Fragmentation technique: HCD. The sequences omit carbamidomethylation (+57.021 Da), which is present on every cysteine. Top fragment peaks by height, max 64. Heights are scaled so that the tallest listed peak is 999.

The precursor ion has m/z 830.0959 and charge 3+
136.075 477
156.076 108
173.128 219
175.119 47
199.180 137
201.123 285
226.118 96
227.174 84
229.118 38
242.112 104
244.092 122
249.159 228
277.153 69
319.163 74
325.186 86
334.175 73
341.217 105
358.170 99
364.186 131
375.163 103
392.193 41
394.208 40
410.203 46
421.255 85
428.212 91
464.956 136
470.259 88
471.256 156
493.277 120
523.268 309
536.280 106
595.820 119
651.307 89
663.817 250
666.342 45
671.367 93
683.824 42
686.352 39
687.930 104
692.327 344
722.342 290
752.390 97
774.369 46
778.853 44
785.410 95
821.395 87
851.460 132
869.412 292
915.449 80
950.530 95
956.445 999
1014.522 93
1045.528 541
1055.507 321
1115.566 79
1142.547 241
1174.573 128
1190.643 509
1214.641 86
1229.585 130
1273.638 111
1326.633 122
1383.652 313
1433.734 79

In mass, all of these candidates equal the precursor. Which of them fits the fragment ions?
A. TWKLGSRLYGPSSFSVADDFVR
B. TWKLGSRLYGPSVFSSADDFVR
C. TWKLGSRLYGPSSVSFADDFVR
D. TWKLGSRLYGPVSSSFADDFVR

Option C: TWKLGSRLYGPSSVSFADDFVR. b and y ion matches: 13 for A, 11 for B, 15 for C and 12 for D.

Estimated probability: 90%
What each peak is: y8 = 956.445, imm Y = 136.075, y13^2 = 692.327, y9 = 1055.507, y13 = 1383.652, y7 = 869.412, y6 = 722.342, y12^2 = 663.817, y10 = 1142.547, internal LY-CO = 249.159, y11 = 1229.585, y12 = 1326.633, y4 = 536.280, internal GPS = 242.112, y5 = 651.307, y15-H2O^2 = 821.395, y3 = 421.255, b13 = 1433.734, internal LYG = 334.175, internal LY = 277.153, y1 = 175.119